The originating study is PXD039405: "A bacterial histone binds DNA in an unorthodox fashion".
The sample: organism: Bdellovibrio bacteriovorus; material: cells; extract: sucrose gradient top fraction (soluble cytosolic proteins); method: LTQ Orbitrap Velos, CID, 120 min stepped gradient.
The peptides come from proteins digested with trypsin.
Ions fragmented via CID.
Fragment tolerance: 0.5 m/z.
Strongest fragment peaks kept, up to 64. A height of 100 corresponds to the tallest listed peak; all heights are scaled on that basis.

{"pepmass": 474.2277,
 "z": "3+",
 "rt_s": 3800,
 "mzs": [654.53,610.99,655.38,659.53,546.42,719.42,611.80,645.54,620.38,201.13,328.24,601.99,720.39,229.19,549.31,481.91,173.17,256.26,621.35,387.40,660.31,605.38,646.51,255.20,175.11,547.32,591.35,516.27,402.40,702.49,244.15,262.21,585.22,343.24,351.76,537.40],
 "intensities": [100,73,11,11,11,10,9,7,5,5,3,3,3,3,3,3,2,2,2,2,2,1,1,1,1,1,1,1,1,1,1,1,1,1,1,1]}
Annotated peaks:
y7^2	481.91
y9^2 +EE	610.99
y10^2 +S	654.53
b2 +IS	201.13
b6	719.42
y9-H2O^2	601.99
y10-H2O^2	645.54
y4 or y8^2	546.42
b6 isotope	720.39
Likeliest peptide: ISEEMEREIER
ID confidence: 98%
Modified residues: none; Chemical formula: C57H97N17O23S; Error: -3.6 ppm; Explained intensity: 75%; Backbone bonds with an ion: 4 of 10; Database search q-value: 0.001; Species: Bdellovibrio bacteriovorus; Order taken from the database: M5-E6, R7-R11